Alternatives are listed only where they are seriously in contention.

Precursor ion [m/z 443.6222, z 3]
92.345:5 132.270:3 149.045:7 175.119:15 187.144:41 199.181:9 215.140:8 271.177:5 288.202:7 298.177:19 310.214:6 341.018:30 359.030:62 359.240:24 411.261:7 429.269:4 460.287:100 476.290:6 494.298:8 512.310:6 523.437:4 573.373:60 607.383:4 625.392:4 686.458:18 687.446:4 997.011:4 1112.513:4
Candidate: LTTITLLLTALR (confidence 0.99)
Modifications: none | Formula: C61H113N15O17 | Calculated monoisotopic mass: 1327.8439 Da | Share of listed intensity explained: 67% | Backbone bonds with an ion: 8 of 11 | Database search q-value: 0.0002 | Measured neutral mass: 1327.845 Da
Peak annotations: 175.119 y1, 288.202 y2, 359.240 y3, 460.287 y4, 573.373 y5, 686.458 y6, 215.140 b2, 429.269 b4, 271.177 y2-NH3, 298.177 b3-H2O, 411.261 b4-H2O, 512.310 b5-H2O, 625.392 b6-H2O, 187.144 a2

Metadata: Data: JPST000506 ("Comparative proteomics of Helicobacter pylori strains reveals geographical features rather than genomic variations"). The study profiles the whole proteomes of 7 Helicobacter pylori strains by LC-MS/MS. It searches the data against a non-redundant tryptic peptide database built from 52 sequenced H. pylori genomes, so that strains without a sequenced genome can also be analysed. Strains are clustered by proteome profile and compared with genome-based clustering, and phosphorylation sites are identified. Experimental condition: organism: Helicobacter pylori. Proteins were subjected to digestion with trypsin.